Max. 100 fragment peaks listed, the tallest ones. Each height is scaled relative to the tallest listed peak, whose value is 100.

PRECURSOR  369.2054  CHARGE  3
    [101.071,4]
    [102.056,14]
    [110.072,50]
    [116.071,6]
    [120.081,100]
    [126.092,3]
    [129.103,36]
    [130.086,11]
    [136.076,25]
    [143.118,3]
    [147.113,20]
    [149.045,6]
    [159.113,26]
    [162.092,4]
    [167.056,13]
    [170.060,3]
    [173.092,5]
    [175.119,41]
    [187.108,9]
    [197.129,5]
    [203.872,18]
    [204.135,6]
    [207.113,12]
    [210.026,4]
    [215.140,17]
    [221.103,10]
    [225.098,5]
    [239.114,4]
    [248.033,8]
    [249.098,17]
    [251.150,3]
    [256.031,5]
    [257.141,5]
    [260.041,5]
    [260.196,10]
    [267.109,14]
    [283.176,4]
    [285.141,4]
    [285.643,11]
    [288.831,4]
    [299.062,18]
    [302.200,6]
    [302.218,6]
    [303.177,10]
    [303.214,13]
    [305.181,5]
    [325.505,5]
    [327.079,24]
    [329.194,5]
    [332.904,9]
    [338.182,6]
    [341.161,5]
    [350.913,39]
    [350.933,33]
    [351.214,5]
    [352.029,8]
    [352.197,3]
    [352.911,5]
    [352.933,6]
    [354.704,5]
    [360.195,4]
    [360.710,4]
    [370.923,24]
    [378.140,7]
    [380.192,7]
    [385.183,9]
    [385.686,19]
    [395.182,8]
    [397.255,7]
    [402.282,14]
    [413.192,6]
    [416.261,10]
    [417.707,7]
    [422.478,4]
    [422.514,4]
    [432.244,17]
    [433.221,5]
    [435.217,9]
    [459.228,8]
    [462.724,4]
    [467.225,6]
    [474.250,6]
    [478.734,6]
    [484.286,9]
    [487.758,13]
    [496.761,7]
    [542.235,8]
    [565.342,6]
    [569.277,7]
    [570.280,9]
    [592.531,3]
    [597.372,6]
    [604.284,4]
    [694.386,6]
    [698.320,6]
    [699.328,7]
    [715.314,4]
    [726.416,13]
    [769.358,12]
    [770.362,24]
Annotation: 147.113 (y1 +K); 260.196 (y2 +L); 397.255 (y3 +H); 484.286 (y4 +S); 597.372 (y5 +I); 726.416 (y6 +E); 432.244 (y7^2 +H); 496.761 (y8^2 +E); 380.192 (b3 +LEH); 129.103 (y1-H2O); 130.086 (y1-NH3); 354.704 (y6-H2O^2); 487.758 (y8-H2O^2); 215.140 (a2); 352.197 (a3); 102.056 (imm. E); 110.072 (imm. H)
First choice: LEHEISHLK [very strong, 99%]
Bonds covered: 8 of 8 | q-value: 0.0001 | Source protein: Nucleoprotein TPR (TPR, P12270) | Protein positions: 844-852 | Neutral mass: 1104.594 Da

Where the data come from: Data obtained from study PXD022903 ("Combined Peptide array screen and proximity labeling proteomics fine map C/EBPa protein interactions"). Sample species: Homo sapiens. Sample conditions: strain: NB4; material: cells; extract: neutravidin pulldown of biotinylated proteins; method: BioID, label-free DDA, Q Exactive HF-X. The enzyme used for digestion was trypsin. Acquired with HCD fragmentation.